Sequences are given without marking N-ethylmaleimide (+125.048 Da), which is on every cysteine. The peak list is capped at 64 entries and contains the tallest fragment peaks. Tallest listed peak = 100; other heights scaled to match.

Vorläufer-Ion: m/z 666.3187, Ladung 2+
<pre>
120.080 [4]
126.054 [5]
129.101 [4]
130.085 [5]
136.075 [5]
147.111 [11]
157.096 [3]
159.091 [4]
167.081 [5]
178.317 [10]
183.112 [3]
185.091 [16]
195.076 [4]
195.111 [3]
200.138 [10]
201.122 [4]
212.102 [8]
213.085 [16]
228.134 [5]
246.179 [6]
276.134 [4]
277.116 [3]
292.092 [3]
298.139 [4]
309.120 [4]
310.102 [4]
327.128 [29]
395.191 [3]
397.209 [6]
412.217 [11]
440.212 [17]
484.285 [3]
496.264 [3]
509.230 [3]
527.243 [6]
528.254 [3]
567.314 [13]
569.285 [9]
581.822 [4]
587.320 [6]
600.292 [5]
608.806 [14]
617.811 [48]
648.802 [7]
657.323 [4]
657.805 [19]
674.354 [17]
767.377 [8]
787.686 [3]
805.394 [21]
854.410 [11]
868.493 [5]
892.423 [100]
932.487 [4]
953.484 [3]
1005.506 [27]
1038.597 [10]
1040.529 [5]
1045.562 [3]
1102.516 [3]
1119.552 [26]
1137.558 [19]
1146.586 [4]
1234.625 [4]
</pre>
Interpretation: DPNLSMSCIVK - 0.99
Modified residues: only the fixed ones; Error: -2.4 ppm; Bonds covered: 9 of 10; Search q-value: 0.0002
Ions assigned: 147.111: y1, 246.179: y2, 587.320: y4, 674.354: y5, 805.394: y6, 892.423: y7, 1005.506: y8, 1119.552: y9, 608.806: y10^2, 213.085: b2, 327.128: b3, 440.212: b4, 527.243: b5, 129.101: y1-H2O, 130.085: y1-NH3, 1102.516: y9-NH3, 600.292: y10-NH3^2, 195.076: b2-H2O, 309.120: b3-H2O, 310.102: b3-NH3, 509.230: b5-H2O, 185.091: a2, 412.217: a4, 657.323: prec-H2O^2, 657.805: prec-NH3^2, 183.112: int(LS-H2O), 200.138: int(NL-CO), 201.122: int(LS), 212.102: int(PN), 228.134: int(NL)

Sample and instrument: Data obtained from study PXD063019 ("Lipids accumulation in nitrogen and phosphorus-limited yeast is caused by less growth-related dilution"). Species in the dataset: Yarrowia lipolytica and Rhodotorula toruloides. Sample conditions: strain: IFO0880; material: cells; method: label-free data-dependent acquisition, Orbitrap Fusion Lumos. Digestion enzyme: trypsin. Method used for fragmentation: HCD.